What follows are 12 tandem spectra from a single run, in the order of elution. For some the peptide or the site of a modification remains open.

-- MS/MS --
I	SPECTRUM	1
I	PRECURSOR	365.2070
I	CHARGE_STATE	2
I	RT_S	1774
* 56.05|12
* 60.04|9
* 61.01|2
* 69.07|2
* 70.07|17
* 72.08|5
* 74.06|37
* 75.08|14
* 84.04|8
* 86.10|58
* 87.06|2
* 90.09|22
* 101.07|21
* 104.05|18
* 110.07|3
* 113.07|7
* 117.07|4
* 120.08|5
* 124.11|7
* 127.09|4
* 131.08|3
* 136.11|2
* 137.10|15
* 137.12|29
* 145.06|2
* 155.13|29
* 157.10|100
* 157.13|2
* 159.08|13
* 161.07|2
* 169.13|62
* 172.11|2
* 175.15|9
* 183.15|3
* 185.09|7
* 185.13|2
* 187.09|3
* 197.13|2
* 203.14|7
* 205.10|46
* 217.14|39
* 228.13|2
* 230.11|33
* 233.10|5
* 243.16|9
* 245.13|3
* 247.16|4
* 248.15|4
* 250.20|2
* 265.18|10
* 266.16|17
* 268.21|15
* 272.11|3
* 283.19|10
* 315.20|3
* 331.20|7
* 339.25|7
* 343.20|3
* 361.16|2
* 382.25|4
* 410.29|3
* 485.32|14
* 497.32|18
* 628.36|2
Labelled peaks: 60.04 S immonium; 74.06 a1; 86.10 L/I immonium; 104.05 M immonium; 137.12 y1-H2O; 155.13 y1; 205.10 a2; 230.11 int. SAA; 233.10 b2; 250.20 y2-H2O; 268.21 y2; 339.25 y3; 343.20 int. SAAL; 361.16 int. MSAA; 410.29 y4; 497.32 y5; 628.36 y6
Proposed sequence: TMSAALK[Label:13C(6)15N(2)] (fairly high)
Error: +1.7 ppm | Intensity explained: 39% | Organism: Homo sapiens

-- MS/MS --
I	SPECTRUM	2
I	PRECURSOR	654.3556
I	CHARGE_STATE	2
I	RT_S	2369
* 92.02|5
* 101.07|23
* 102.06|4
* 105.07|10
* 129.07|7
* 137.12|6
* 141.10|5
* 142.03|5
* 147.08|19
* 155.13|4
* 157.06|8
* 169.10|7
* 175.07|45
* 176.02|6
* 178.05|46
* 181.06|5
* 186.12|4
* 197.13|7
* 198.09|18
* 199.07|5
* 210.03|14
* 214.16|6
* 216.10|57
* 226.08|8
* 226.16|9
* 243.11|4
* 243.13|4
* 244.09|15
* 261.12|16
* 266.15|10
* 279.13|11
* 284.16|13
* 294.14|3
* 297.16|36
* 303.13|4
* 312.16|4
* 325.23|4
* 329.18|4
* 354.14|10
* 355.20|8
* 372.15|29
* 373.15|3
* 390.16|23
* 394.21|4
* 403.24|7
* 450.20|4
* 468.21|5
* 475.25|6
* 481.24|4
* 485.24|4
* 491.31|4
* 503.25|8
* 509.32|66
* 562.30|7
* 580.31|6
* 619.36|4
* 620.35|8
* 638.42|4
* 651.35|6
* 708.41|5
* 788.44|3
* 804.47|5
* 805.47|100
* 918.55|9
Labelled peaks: 101.07 Q immonium; 137.12 y1-H2O; 141.10 int. PA-CO; 147.08 a2; 155.13 y1; 157.06 b2-H2O; 169.10 int. PA; 175.07 b2; 198.09 int. SQ-H2O; 216.10 int. SQ; 226.16 y2; 244.09 b3-H2O; 266.15 int. PSV-H2O; 284.16 int. PSV; 297.16 int. PAQ; 303.13 int. SSQ; 325.23 y3; 329.18 int. SQI; 355.20 int. PSVA; 372.15 b4-H2O; 390.16 b4; 394.21 int. PAQP; 403.24 y8++; 475.25 a5; 481.24 int. PAQPS; 485.24 b5-H2O; 491.31 y5-H2O; 503.25 b5; 509.32 y5; 580.31 int. PAQPSV; 619.36 y6-H2O; 620.35 y6-NH3; 708.41 y7; 788.44 y8-NH3; 805.47 y8; 918.55 y9
Proposed sequence: SSSQIPAQPSVAK[Label:13C(6)15N(2)] (high)
Error: -0.4 ppm | Intensity explained: 73% | Organism: Homo sapiens

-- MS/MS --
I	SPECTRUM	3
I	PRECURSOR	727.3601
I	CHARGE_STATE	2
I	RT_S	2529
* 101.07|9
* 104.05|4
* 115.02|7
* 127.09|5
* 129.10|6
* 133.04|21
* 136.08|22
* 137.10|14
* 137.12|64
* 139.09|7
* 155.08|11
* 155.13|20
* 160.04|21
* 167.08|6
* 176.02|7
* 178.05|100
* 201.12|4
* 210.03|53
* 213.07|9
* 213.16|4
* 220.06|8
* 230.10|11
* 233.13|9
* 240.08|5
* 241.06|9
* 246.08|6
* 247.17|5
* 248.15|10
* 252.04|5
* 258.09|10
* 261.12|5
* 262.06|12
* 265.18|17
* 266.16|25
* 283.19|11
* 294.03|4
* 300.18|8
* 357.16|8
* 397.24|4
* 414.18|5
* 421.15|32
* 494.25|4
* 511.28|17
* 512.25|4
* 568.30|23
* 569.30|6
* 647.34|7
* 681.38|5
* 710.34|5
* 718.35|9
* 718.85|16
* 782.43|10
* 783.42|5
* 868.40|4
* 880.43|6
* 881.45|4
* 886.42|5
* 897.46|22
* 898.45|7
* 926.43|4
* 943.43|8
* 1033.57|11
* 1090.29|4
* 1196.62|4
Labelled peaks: 101.07 Q immonium; 104.05 M immonium; 133.04 a1; 136.08 Y immonium; 137.12 y1-H2O; 155.13 y1; 230.10 a2; 240.08 b2-H2O; 258.09 b2; 265.18 y2-H2O; 266.16 y2-NH3; 283.19 y2; 357.16 int. PMQ; 397.24 int. PYK[Label:13C(6)15N(2)]; 414.18 int. GPMQ; 421.15 b3; 494.25 y4-NH3; 511.28 y4; 568.30 y5; 647.34 y11++; 681.38 y6; 718.35 p-H2O++; 718.85 p-NH3++; 782.43 y7; 868.40 b7-H2O; 880.43 y8-NH3; 886.42 b7; 897.46 y8; 926.43 b8-NH3; 943.43 b8; 1033.57 y9; 1196.62 y10
Proposed sequence: C[Carbamidomethyl]PYK[Label:13C(6)15N(2)]DTLGPMQK[Label:13C(6)15N(2)] (high)
Error: -1.3 ppm | Intensity explained: 53% | Organism: Homo sapiens

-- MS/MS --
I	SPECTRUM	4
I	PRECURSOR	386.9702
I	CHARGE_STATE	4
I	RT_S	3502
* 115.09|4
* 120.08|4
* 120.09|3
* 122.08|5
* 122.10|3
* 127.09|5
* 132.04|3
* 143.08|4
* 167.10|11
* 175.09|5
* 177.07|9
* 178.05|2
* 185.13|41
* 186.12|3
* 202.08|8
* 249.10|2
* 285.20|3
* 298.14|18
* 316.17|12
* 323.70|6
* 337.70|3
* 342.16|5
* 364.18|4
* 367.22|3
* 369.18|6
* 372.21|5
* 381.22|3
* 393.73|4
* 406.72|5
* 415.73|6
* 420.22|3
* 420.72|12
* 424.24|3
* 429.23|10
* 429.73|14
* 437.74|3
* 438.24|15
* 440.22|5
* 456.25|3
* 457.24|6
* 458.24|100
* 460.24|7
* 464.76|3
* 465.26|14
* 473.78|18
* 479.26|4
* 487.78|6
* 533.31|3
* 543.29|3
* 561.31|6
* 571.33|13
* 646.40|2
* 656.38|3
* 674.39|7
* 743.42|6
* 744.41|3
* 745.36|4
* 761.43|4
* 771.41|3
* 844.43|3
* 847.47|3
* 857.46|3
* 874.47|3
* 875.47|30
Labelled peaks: 115.09 int. AA-CO; 143.08 int. AA; 185.13 y1; 202.08 int. SN; 316.17 y2; 337.70 b5++; 372.21 b6-H2O++; 381.22 b6++; 429.23 b7-H2O++; 429.73 b7-NH3++; 438.24 b7++; 458.24 y4; 479.26 b8-NH3++; 487.78 b8++; 533.31 a4; 561.31 b4; 571.33 y5; 646.40 a5; 674.39 b5; 743.42 b6-H2O; 761.43 b6; 847.47 a7; 857.46 b7-H2O; 875.47 b7
Proposed sequence: K[Label:13C(6)15N(2)]R[Label:13C(6)15N(4)]EELSNVLAAMR[Label:13C(6)15N(4)] (high)
Error: +1.2 ppm | Intensity explained: 59% | Organism: Homo sapiens

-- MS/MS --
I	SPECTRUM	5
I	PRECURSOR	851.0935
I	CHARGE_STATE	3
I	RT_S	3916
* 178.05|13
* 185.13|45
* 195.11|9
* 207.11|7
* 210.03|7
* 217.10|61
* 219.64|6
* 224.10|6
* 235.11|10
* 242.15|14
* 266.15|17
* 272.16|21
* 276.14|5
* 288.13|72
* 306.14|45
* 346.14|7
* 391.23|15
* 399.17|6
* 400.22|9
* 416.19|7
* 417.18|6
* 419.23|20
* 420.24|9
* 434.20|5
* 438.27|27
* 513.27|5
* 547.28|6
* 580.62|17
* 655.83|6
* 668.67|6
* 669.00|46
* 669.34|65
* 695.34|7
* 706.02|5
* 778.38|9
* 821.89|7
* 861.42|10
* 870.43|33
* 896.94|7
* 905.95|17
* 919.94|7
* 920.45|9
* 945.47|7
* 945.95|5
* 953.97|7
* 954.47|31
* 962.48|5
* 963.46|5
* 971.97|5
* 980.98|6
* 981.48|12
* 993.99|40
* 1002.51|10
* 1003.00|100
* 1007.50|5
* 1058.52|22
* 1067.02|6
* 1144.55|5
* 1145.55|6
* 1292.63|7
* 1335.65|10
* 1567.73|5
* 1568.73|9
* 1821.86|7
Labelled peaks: 185.13 y1; 195.11 int. PP; 207.11 a2; 217.10 b2-H2O; 219.64 y3++; 235.11 b2; 242.15 int. LQ; 266.15 int. PPA; 272.16 int. SAL; 288.13 b3-H2O; 306.14 b3; 391.23 a4; 400.22 int. SALQ; 419.23 b4; 438.27 y3; 513.27 y8++; 547.28 b5; 655.83 y11++; 778.38 y14++; 821.89 y15++; 861.42 y16-H2O++; 870.43 y16++; 896.94 y17-H2O++; 905.95 y17++; 945.47 y18-H2O++; 945.95 y18-NH3++; 954.47 y18++; 993.99 y19-H2O++; 1003.00 y19++; 1058.52 y20-NH3++
Proposed sequence: FSALQPPAPSGSTPSTPVEFDSR[Label:13C(6)15N(4)]R[Label:13C(6)15N(4)] (high)
Error: -1.2 ppm | Intensity explained: 67% | Organism: Homo sapiens

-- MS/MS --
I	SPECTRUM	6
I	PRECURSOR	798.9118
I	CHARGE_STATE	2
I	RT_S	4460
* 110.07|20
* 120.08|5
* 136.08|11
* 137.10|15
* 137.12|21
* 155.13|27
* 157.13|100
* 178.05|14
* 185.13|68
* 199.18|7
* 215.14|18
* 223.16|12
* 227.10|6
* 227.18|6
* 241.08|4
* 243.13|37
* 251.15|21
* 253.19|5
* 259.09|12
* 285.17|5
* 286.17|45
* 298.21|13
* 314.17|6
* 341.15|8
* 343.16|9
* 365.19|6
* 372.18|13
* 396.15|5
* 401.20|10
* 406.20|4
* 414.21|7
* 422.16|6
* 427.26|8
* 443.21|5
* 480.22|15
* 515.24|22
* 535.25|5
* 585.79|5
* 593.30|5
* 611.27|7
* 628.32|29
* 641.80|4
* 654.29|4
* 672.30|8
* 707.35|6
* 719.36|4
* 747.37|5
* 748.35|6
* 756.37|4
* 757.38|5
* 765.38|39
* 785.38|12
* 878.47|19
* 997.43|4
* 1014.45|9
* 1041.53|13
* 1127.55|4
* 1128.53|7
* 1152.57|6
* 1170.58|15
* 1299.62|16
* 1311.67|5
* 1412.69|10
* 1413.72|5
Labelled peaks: 110.07 H immonium; 136.08 Y immonium; 137.12 y1-H2O; 155.13 y1; 157.13 a2; 185.13 b2; 199.18 int. II-CO; 215.14 int. IE-CO; 223.16 int. LH-CO; 227.18 int. II; 241.08 int. EE-H2O; 243.13 int. IE; 251.15 int. LH; 259.09 int. EE; 286.17 y2; 298.21 b3; 343.16 int. LND; 365.19 int. HLN; 372.18 int. IEE; 401.20 y3; 406.20 int. EYL; 414.21 int. YLH; 422.16 int. EEY; 427.26 b4; 480.22 int. HLND; 515.24 y4; 585.79 y9++; 628.32 y5; 641.80 y10-NH3++; 719.36 b6; 747.37 y6-H2O; 748.35 y6-NH3; 765.38 y6; 878.47 y7; 1041.53 y8; 1152.57 y9-H2O; 1170.58 y9; 1299.62 y10; 1311.67 b11; 1412.69 y11
Proposed sequence: AIIEEYLHLNDMK[Label:13C(6)15N(2)] (high)
Error: -1.1 ppm | Intensity explained: 82% | Organism: Homo sapiens

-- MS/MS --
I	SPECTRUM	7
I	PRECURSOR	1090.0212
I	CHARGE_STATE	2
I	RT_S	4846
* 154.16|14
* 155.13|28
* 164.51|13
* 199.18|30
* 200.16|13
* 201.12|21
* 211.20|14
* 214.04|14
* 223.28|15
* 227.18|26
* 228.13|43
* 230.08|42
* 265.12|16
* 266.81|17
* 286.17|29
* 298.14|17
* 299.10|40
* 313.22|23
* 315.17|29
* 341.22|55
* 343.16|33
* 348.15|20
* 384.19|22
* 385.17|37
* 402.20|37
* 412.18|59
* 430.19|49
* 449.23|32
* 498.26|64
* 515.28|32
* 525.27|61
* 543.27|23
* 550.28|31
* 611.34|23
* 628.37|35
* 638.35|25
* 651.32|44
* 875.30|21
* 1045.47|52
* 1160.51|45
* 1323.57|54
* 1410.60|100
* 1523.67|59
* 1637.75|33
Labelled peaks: 155.13 y1; 199.18 int. LL-CO; 201.12 b2; 227.18 int. LL; 228.13 int. GGL; 230.08 int. DGG; 265.12 int. YT; 286.17 y2; 298.14 b3-H2O; 341.22 int. GGLL; 343.16 int. DGGL; 412.18 b5-H2O; 430.19 b5; 449.23 y3; 515.28 a6; 525.27 b6-H2O; 543.27 b6; 550.28 y4; 638.35 b7-H2O; 651.32 y5; 1045.47 y9; 1160.51 y10; 1323.57 y11; 1410.60 y12; 1523.67 y13
Proposed sequence: LSDGGLLLSYDGSSYTTYMK[Label:13C(6)15N(2)] (high)
Error: -0.2 ppm | Intensity explained: 67% | Organism: Homo sapiens

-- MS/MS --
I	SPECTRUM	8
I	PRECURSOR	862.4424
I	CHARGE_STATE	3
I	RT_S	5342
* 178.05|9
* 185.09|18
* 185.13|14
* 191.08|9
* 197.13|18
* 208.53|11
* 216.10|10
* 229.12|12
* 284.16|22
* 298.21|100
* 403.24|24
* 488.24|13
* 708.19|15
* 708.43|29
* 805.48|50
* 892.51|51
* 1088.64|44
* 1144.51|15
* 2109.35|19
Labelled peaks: 185.09 int. SP; 185.13 y1; 197.13 int. PV; 216.10 int. AGS; 229.12 b2; 284.16 int. SPV; 298.21 y2; 403.24 y7++; 708.43 y6; 805.48 y7; 892.51 y8; 1088.64 y10
Proposed sequence: IDTTSSASWVAGSFSPVSPPVVDLR[Label:13C(6)15N(4)] (fairly high)
Error: +0.2 ppm | Intensity explained: 81% | Organism: Homo sapiens

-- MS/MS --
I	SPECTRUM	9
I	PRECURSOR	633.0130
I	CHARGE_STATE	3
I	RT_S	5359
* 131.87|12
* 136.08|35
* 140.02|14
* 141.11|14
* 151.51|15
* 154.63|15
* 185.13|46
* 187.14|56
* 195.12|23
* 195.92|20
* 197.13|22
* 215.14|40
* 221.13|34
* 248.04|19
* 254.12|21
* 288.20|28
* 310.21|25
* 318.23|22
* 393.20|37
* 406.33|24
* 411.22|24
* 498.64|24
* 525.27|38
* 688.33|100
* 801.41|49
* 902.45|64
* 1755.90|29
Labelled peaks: 136.08 Y immonium; 185.13 y1; 187.14 a2; 197.13 b2-H2O; 215.14 b2; 310.21 b3-H2O; 411.22 y3; 525.27 y4; 688.33 y5; 801.41 y6; 902.45 y7
Proposed sequence: ITISPLQELTLYNPER[Label:13C(6)15N(4)] (fairly high)
Error: -3.2 ppm | Intensity explained: 59% | Organism: Homo sapiens

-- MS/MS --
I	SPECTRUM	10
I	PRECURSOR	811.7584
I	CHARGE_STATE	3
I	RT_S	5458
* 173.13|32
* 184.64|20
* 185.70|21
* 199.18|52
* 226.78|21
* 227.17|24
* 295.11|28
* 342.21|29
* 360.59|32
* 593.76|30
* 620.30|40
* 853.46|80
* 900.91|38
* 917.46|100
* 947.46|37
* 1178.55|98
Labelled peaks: 199.18 a2; 227.17 b2; 342.21 b3; 620.30 y5; 853.46 y8-CH4SO; 917.46 y8
Proposed sequence: LLDFGSLSNLQVTQPTVGM[Oxidation]NFK[Label:13C(6)15N(2)] (low)

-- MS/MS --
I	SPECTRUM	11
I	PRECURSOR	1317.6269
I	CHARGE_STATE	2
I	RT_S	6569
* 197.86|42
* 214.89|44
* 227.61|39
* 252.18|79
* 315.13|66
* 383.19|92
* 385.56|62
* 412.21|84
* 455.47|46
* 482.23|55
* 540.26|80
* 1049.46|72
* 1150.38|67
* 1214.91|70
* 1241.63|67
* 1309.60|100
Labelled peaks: 252.18 y2; 315.13 b3; 412.21 y3; 482.23 b5-NH3; 540.26 y4; 1241.63 y10
Proposed sequence: QEGIATSDNFMQAFLNVLDQC[Carbamidomethyl]PK[Label:13C(6)15N(2)] (low)

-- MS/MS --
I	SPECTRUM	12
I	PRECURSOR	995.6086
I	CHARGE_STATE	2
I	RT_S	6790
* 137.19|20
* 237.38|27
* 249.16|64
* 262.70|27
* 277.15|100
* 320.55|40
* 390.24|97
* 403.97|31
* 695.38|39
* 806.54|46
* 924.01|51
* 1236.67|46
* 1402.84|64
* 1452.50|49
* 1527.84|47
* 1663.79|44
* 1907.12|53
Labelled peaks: nothing assigned
Proposed sequence: unknown

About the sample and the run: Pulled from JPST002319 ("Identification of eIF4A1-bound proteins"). This one is from Homo sapiens. SILAC labelling (light naive, heavy SBP-eIF4A1); streptavidin pulldown from lysates; pulldowns pooled; LC-MS/MS on Q Exactive. Experimental condition: strain: HEK293; material: cells; extract: streptavidin pulldown; silac mix: light naive cells vs heavy SBP-tagged eIF4A1-expressing cells. Digestion was done with trypsin. The instrument used was Q Exactive.